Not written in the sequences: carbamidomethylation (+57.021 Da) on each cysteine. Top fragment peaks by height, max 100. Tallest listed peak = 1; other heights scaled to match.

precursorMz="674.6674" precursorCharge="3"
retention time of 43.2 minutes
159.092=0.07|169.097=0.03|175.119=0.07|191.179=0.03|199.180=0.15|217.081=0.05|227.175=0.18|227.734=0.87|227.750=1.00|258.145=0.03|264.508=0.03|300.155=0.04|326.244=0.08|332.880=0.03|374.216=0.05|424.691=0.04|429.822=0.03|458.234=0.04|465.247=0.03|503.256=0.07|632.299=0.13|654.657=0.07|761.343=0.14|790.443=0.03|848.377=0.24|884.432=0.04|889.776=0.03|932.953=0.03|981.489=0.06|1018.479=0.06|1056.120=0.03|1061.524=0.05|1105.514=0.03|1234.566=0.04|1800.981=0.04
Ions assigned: 175.119 y1, 374.216 y3, 503.256 y4, 632.299 y5, 761.343 y6, 848.377 y7, 424.691 y7^2, 1018.479 y9, 1105.514 y10, 1234.566 y11, 227.175 b2, 326.244 b3, 1061.524 b10, 199.180 a2, 258.145 SGL internal
Peptide call: LIVISMMESGLSEEEAQR [very strong, 99%]
Chemical formula: C84H144N22O31S2; Calculated mass: 2020.9809 Da; Precursor mass error: -0.3 ppm; Share of listed intensity explained: 34%; Backbone bonds with an ion: 12 of 17; Measured neutral mass: 2020.980 Da; Stretches of unproven order: I4-M7, A16-Q17

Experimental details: Digestion enzyme: trypsin. The data were collected using HCD fragmentation.